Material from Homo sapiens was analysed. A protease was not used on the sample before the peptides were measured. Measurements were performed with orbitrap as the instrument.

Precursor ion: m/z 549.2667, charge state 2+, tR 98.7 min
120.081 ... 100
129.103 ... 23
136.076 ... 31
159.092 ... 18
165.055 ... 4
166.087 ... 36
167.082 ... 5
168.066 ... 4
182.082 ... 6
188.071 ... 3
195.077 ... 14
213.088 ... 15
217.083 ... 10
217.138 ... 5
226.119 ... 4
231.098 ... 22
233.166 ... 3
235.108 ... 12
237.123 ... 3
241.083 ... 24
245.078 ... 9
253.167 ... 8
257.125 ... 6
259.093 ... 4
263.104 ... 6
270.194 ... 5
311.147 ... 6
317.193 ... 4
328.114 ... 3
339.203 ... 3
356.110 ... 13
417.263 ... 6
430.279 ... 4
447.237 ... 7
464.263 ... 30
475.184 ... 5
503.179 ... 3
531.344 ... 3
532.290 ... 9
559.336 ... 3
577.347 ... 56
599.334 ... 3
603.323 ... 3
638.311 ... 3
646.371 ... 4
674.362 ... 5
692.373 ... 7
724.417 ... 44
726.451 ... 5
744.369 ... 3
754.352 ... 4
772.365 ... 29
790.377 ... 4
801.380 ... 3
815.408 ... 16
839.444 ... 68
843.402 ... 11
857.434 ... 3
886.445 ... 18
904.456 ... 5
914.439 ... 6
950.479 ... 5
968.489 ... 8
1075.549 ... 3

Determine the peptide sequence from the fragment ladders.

The neutral mass of the precursor (m/z 549.2667, 2+) is 1096.519 Da.

Start at 19.018 (water plus a proton) and follow the y series from the C-terminus:
y1 166.087: +147.069 = F
y2 237.123: +71.036 = A
y4 464.263: +227.140 = perhaps A + R, or L/I + N, or Q + V (order unknown)
y5 577.347: +113.084 = L/I
y6 724.417: +147.070 = F
y7 839.444: +115.027 = D
y8 968.489: +129.045 = E
MH+ minus the last y ion: 129.04 = E

b ions in order from the N-terminus, measured from a proton (1.007):
b2 259.093: +258.086 = possibly E + E
b(n) 790.377: +531.284 = a gap that this step does not resolve
MH+ less water exceeds the last b ion by 289.14, corresponding to a gap that this step does not resolve

Joining the ladders at b 790.377 and y 464.263: 156.11 = R
Joining the ladders at b 790.377 and y 237.123: 71.03 = A

Match: EEDFIRAAF, calculated mass 1096.519 Da. The masses do not tell L from I, so that choice is not read from the ladders.

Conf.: very strong
Assigned peaks: 120.081 is immonium F, 839.444 is y7, 577.347 is y5, 724.417 is y6, 166.087 is y1, 464.263 is y4, 772.365 is b6-H2O, 241.083 is b2-H2O, 231.098 is a2, 356.110 is b3-H2O, 235.108 is DF-CO internal, 843.402 is b7-H2O, 217.083 is ED-CO internal, 532.290 is DFIR internal, 245.078 is ED internal, 968.489 is y8, 447.237 is y4-NH3, 914.439 is b8-H2O, 417.263 is FIR internal, 263.104 is DF internal, 270.194 is IR internal, 950.479 is y8-H2O, 790.377 is b6, 259.093 is b2, 503.179 is b4-H2O, 237.123 is y2